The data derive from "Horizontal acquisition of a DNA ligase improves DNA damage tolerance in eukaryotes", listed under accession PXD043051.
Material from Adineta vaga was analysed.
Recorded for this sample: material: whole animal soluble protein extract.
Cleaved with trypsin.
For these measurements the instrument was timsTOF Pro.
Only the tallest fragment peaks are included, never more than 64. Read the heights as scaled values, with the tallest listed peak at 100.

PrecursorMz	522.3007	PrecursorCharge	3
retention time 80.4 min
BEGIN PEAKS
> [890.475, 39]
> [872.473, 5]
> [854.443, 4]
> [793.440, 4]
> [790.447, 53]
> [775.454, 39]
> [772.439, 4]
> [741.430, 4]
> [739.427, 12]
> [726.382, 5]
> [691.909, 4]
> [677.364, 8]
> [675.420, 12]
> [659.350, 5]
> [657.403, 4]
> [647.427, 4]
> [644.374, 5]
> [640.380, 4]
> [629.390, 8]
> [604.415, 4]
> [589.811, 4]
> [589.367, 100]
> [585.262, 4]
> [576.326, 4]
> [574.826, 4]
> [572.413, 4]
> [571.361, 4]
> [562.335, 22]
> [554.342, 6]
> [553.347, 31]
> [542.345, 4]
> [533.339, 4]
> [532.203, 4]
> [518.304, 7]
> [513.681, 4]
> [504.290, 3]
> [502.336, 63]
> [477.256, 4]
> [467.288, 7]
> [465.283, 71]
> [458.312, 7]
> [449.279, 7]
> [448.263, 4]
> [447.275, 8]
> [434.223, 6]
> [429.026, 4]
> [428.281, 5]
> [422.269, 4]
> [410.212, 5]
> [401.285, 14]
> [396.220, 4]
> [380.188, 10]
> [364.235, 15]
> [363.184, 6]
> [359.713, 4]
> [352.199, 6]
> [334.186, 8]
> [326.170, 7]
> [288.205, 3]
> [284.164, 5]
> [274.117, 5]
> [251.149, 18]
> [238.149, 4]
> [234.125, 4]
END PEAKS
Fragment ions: {"288.205": "y2", "401.285": "y3", "502.336": "y4", "589.367": "y5", "775.454": "y6", "890.475": "y7", "251.149": "b2", "364.235": "b3", "465.283": "b4", "562.335": "b5", "675.420": "b6", "790.447": "b7", "571.361": "y5-H2O", "447.275": "b4-H2O", "657.403": "b6-H2O", "772.439": "b7-H2O", "647.427": "a6", "274.117": "WS internal", "326.170": "PID internal", "334.186": "HIT-H2O internal", "352.199": "HIT internal"}
Hits:
1. LHITPIDWSTILR, 0.99
PTMs: none; Chemical formula: C73H117N19O19; Calculated monoisotopic mass: 1563.8773 Da; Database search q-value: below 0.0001; Observed mass: 1563.880 Da